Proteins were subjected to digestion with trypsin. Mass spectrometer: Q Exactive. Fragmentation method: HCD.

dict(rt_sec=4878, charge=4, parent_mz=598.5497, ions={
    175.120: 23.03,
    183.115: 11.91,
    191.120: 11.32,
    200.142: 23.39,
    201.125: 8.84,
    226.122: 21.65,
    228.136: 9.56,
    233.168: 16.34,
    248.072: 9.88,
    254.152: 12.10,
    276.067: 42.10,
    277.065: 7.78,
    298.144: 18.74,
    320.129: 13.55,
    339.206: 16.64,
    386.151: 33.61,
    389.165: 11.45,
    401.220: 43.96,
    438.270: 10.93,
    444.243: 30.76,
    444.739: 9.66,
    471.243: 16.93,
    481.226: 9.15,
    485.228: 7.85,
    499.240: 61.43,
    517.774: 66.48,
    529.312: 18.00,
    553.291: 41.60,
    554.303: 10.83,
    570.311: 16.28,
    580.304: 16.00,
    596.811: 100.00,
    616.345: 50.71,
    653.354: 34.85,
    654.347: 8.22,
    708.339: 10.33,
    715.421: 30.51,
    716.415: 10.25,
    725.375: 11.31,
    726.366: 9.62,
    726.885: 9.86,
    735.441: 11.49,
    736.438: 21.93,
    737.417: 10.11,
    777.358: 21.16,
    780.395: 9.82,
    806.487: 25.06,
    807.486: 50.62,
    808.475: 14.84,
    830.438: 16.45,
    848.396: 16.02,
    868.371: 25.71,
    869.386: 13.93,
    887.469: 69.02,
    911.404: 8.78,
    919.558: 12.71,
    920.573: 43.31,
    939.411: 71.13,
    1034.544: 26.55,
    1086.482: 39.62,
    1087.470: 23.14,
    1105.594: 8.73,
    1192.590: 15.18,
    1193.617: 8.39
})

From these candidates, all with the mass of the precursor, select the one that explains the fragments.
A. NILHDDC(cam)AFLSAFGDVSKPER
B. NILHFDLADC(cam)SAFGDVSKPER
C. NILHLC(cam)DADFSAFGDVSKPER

The peptide is NILHDDC(cam)AFLSAFGDVSKPER (A).

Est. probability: 0.99
Annotated peaks:
596.811 → y11^2
939.411 → b8
887.469 → y8
517.774 → y9^2
616.345 → y5
401.220 → y3
276.067 → internal-DC(cam)
553.291 → y10^2
1086.482 → b9
653.354 → y12^2
444.243 → y8^2
715.421 → y6
1034.544 → y9
868.371 → b7
200.142 → a2
175.120 → y1
529.312 → y4
830.438 → y7
1192.590 → y11
320.129 → internal-FGD
183.115 → internal-LS-18
708.339 → b6
248.072 → internal-DC(cam)-28
726.885 → y13^2
228.136 → b2
201.125 → internal-LS
1105.594 → y10